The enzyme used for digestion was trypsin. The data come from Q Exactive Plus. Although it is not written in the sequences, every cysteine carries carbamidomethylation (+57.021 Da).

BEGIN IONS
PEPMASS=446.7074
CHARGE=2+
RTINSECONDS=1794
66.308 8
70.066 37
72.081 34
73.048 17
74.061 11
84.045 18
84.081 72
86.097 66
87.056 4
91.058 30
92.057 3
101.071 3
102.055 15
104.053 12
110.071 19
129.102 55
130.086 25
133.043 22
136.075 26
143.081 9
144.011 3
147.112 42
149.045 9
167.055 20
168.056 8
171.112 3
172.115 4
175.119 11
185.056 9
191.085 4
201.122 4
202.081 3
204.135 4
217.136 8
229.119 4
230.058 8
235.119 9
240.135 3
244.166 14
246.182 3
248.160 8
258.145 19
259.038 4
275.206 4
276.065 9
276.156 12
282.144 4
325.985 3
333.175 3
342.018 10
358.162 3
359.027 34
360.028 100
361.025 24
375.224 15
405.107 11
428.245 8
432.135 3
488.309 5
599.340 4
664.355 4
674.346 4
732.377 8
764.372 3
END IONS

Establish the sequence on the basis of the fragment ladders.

The precursor appears at m/z 446.7074 with charge 2+; its neutral mass is 891.400 Da.

Reading from the C-terminal end, the y series starts at water plus a proton (19.018):
y1 147.112: +128.094 = K
y2 276.156: +129.044 = E
y3 375.224: +99.068 = V
y4 488.309: +113.085 = L/I
y6 732.377: +244.068 = possibly D + E (order not shown)
Intact peptide (MH+) less the final y ion: 160.03 = C(+57.02)

The b series is read from the N-terminus and starts from a proton (1.007):
b2 276.065: +275.058 = possibly C(+57.02) + D (order not shown)
b3 405.107: +129.042 = E

Given the precursor mass, the b ion at 276.065 and the y ion at 732.377 break bonds that are 115.03 apart: D

Spectrum assigned to CDEIVEK (calc. 891.401 Da). The mass differences alone cannot distinguish L from I.

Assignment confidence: confident, 99%
Ion assignments: 147.112 = y1; 276.156 = y2; 375.224 = y3; 488.309 = y4; 732.377 = y6; 276.065 = b2; 405.107 = b3; 129.102 = y1-H2O; 130.086 = y1-NH3; 258.145 = y2-H2O; 599.340 = y5-H2O; 133.043 = a1; 358.162 = int. DEI; 72.081 = imm(V); 84.045 = imm(E-H2O); 84.081 = imm(K-NH3); 86.097 = imm(L/I); 102.055 = imm(E)